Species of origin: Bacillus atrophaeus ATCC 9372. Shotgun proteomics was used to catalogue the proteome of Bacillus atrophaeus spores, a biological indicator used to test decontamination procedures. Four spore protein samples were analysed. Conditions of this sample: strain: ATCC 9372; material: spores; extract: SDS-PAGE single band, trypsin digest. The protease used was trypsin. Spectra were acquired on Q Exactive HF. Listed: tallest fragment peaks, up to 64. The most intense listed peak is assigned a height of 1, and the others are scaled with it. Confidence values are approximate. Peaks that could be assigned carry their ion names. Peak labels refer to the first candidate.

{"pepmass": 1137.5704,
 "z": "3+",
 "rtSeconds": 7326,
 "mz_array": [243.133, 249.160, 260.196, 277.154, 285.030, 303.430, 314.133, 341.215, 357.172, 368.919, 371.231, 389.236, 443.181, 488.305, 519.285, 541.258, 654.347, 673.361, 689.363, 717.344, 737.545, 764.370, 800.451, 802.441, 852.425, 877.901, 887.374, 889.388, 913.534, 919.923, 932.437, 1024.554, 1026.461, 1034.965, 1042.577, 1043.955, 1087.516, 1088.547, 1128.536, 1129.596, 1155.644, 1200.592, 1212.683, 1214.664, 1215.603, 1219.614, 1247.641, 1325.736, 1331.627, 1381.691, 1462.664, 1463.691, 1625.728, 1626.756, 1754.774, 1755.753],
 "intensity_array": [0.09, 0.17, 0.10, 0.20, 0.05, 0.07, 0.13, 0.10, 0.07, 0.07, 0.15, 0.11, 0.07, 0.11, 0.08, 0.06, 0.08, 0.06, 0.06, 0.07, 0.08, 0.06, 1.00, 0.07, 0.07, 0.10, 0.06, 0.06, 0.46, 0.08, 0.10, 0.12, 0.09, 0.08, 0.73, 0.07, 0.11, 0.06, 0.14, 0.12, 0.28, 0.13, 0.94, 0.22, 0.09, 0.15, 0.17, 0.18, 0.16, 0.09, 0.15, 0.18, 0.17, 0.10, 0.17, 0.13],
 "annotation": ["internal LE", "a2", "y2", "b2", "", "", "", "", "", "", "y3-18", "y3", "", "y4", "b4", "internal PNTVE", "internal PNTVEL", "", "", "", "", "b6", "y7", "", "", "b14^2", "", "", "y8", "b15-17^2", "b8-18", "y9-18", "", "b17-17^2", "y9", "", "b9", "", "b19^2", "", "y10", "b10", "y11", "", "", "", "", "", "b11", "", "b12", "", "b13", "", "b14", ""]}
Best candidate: YLLENMSVHIMMYETETLGIELPNTVELK
Conf.: 99%
Formula: C152H244N34O48S3
Precursor mass error: +1.0 ppm
Intensity explained: 69%
Cleavages seen: 17 of 28
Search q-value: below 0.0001
Protein match: Elongation factor P (efp, A0ABM5LYV7)
Protein positions: 104-132
Species: Bacillus atrophaeus
Neutral mass: 3409.689 Da